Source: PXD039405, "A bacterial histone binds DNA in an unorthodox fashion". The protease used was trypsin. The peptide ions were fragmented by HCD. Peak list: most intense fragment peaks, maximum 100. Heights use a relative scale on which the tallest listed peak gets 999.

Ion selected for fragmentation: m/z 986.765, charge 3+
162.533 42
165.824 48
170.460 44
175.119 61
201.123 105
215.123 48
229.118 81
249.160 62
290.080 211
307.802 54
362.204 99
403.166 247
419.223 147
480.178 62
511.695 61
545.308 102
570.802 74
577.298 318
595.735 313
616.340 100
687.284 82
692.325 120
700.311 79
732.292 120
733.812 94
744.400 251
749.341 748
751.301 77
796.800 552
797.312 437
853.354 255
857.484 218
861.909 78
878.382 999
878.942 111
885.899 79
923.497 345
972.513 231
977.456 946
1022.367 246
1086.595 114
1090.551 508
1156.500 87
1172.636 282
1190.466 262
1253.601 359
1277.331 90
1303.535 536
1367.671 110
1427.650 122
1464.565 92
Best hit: M(+15.99)ADC(+57.02)QERDPALC(+57.02)ELYLVEGDSAGGSAK (near certain, 99%)
Modified residues: oxidation on M1, carbamidomethylation on C4 and carbamidomethylation on C12; Formula: C120H192N34O47S3; Theoretical neutral mass: 2957.2841 Da; Matched intensity: 66%; Bonds covered: 14 of 26; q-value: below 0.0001; Organism: Bdellovibrio bacteriovorus; Precursor neutral mass: 2957.273 Da; Residues the ladder does not order: M1-D8, P9-A10, S21-A22, G24-K27
Peak assignments:
- y4+, 362.204
- y5+, 419.223
- y7+, 577.298
- y8+, 692.325
- y9+, 749.341
- y10+, 878.382
- y11+, 977.456
- y12+, 1090.551
- y13+, 1253.601
- b8+, 1022.367
- b8++, 511.695
- b10+, 1190.466
- b10++, 595.735
- b11+, 1303.535
- b12++, 732.292
- b13++, 796.800
- b14++, 853.354
- y2-NH3+, 201.123
- internal VE, 229.118
- internal C(+57.02)E, 290.080
- internal LC(+57.02)E, 403.166